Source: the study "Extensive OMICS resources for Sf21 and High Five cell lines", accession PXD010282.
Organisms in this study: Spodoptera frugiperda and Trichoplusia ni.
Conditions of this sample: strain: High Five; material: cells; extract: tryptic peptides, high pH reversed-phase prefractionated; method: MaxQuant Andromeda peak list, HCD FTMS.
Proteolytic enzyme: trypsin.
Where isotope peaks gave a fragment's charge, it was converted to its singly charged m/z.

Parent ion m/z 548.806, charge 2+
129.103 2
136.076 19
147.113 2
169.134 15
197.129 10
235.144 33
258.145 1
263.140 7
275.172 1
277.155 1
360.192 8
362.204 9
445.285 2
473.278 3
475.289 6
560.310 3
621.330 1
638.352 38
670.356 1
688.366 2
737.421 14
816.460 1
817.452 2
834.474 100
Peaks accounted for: 129.10 -> y1-H2O, 136.08 -> immonium Y, 147.11 -> y1, 169.13 -> int VP-CO, 197.13 -> int VP, 235.14 -> a2, 258.15 -> y2-NH3, 263.14 -> b2, 275.17 -> y2, 277.16 -> int YL, 360.19 -> b3, 362.20 -> y3, 473.28 -> int PVYL, 475.29 -> y4, 560.31 -> int PVYLS, 621.33 -> y5-NH3, 638.35 -> y5, 688.37 -> int PVYLSQ, 737.42 -> y6, 816.46 -> y7-H2O, 817.45 -> y7-NH3, 834.47 -> y7
Possible sequences:
1) YVPVYLSQK 99%
Elemental formula: C53H81N11O14
Bond coverage: 7 of 8
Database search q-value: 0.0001